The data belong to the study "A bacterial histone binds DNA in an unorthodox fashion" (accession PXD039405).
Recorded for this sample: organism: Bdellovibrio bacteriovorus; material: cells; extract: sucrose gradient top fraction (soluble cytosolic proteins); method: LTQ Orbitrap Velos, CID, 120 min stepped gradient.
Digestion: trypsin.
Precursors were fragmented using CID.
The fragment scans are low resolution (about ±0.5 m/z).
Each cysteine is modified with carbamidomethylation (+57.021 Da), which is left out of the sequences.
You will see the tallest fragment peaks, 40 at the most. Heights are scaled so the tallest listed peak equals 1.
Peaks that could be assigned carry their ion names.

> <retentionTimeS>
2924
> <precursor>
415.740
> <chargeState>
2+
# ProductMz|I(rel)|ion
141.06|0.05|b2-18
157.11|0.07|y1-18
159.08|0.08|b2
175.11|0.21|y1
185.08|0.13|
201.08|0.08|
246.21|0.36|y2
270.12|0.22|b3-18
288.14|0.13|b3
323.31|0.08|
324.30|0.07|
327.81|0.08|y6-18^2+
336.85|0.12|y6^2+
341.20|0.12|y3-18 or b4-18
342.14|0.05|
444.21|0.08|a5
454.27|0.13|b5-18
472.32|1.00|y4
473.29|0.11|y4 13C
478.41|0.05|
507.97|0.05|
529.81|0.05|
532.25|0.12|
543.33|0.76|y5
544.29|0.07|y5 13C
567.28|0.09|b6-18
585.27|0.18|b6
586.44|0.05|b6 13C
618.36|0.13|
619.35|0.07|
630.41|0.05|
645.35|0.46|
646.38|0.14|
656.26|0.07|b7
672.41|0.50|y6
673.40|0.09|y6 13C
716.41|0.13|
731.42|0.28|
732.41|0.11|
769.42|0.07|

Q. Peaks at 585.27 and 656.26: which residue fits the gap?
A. The spacing comes out at 70.99. That corresponds to alanine (A), residue mass 71.04.

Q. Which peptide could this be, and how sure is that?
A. ASEALLAR - 99%